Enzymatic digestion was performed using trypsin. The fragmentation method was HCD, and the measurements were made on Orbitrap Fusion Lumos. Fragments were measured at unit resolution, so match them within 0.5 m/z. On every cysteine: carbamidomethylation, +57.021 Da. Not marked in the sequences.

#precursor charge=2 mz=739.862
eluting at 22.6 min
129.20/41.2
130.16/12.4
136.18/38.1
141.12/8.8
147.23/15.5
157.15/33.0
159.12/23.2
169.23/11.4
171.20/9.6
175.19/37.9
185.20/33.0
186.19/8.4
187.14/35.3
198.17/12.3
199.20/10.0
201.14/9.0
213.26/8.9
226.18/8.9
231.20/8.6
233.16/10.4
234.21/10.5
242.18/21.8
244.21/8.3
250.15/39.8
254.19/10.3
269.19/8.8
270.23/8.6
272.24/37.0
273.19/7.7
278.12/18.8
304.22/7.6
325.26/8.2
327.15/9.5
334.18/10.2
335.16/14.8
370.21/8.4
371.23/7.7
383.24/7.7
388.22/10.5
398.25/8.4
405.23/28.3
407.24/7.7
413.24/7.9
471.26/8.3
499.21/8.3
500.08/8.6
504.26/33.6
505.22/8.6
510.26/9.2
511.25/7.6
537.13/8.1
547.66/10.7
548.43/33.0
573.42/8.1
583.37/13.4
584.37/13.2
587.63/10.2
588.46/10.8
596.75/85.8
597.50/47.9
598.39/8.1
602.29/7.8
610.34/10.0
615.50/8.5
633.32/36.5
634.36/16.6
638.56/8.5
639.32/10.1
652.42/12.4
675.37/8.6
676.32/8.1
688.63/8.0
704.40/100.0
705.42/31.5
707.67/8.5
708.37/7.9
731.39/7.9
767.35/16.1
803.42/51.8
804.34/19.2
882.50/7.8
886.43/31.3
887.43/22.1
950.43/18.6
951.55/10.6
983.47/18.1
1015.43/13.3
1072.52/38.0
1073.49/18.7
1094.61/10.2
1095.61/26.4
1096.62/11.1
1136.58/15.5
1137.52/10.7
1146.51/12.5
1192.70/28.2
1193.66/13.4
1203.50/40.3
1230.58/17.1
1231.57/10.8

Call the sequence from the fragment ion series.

A precursor at m/z 739.862 with charge 2+ means a neutral mass of 1477.709 Da.

y-ion ladder, read starting at the C-terminus, from H2O plus a proton (19.018):
y1 175.19: +156.17 = R
y2 304.22: +129.03 = E
y3 405.23: +101.01 = T
y4 504.26: +99.03 = V
y5 633.32: +129.06 = E
y6 704.40: +71.08 = A
y7 803.42: +99.02 = V
y8 950.43: +147.01 = tentatively F, or M(+15.99)
y ion 1136.58: +186.15 = a gap consistent with W, or A + D, or E + G, or S + V
Taking the last y ion from MH+ leaves 342.14 = a gap consistent with R + W

b-ion series, N-terminus onward, starting at 1.007 (a proton):
b2 185.20: +184.19 = a gap consistent with A + L/I, or P + S
b3 242.18: +56.98 = G

Between the cleavages of b 242.18 and y 1136.58, by the precursor mass: 100.96 = T

Combined: <184.19>GT<186.15><147.01>VAEVTER. These steps give only the mass of each gap.

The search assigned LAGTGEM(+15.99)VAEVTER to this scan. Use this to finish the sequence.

184.19 = LA (calculated 184.121)
186.15 = GE (calculated 186.064)
147.01 = M(+15.99) (calculated 147.035)
Calculated mass 1477.708 Da; observed 1477.709 Da.

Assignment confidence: confident, 99%
Fragment assignments:
704.40  y_6
803.42  y_7
175.19  y_1
633.32  y_5
504.26  y_4
157.15  a_2 or y_1-H2O
185.20  b_2
705.42  y_6 iso1
405.23  y_3
242.18  b_3
804.34  y_7 iso1
950.43  y_8
634.36  y_5 iso1
1136.58  y_10
1137.52  y_10 iso1
951.55  y_8 iso1
388.22  y_3-NH3
505.22  y_4 iso1
325.26  b_4-H2O
383.24  b_5-NH3
304.22  y_2